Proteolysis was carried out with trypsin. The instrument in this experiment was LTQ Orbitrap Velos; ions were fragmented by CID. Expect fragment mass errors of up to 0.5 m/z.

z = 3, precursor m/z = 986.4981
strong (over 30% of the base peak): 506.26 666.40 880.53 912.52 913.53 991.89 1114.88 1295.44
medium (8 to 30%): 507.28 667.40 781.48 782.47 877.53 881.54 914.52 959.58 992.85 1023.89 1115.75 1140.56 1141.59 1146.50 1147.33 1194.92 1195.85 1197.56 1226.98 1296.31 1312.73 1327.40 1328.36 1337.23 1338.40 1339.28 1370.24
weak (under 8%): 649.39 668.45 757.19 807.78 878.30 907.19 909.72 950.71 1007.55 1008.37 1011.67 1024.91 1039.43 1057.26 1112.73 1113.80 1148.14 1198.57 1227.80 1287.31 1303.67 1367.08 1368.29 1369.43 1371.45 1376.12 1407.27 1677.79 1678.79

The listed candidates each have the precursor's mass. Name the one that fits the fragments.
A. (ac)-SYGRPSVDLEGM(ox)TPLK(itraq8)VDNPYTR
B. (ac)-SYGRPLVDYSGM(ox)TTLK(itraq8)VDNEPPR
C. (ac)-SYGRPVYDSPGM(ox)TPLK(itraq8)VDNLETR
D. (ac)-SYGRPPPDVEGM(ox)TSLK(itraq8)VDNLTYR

D
Matched b and y ions per candidate: 5 for A, 5 for B, 3 for C and 16 for D.

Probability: 0.99
Peak labels:
b4: 506.26
b4 isotope: 507.28
y5-NH3: 649.39
y5: 666.40
y5 isotope: 667.40
y10++: 757.19
y6: 781.48
y6 isotope: 782.47
y11++: 807.78
y7: 880.53
y7 isotope: 881.54
y13++: 909.72
b8: 912.52
b8 isotope: 913.53
b9: 1011.67
y15++: 1023.89
b10: 1140.56
b10 isotope: 1141.59
b18++: 1146.50
b19-H2O++: 1194.92
b11: 1197.56
b11 isotope: 1198.57
y19++: 1226.98
y8: 1312.73